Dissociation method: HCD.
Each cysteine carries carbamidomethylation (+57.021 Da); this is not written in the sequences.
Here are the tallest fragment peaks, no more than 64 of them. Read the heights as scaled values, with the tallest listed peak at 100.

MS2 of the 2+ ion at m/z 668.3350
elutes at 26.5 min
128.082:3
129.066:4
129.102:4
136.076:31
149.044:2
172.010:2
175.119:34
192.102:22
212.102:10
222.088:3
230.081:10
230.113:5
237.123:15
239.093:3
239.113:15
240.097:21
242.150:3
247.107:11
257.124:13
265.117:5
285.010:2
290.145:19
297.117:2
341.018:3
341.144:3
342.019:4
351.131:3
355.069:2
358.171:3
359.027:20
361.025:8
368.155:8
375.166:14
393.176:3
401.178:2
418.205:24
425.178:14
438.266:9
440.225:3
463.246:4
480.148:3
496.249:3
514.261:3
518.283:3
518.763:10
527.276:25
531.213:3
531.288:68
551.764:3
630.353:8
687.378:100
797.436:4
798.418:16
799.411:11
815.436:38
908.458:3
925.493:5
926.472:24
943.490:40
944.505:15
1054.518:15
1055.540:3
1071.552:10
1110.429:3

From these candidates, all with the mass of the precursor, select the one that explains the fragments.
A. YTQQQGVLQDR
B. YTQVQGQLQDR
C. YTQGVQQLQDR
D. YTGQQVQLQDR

A, peptide YTQQQGVLQDR.

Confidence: very strong, 99%
Ions assigned: 687.378 [y6]; 531.288 [y4]; 943.490 [y8]; 815.436 [y7]; 175.119 [y1]; 136.076 [immonium Y]; 527.276 [y9-H2O 2+]; 926.472 [y8-NH3]; 418.205 [y3]; 290.145 [y2]; 237.123 [a2]; 1054.518 [y9-NH3]; 375.166 [b3-H2O]; 257.124 [QQ internal]; 247.107 [b2-H2O]; 1071.552 [y9]; 212.102 [TQ-H2O internal]; 630.353 [y5]; 265.117 [b2]; 230.113 [TQ internal]; 463.246 [y8-H2O 2+]; 358.171 [TQQ internal]; 242.150 [LQ internal]; 514.261 [y4-NH3]; 393.176 [b3]; 401.178 [y3-NH3]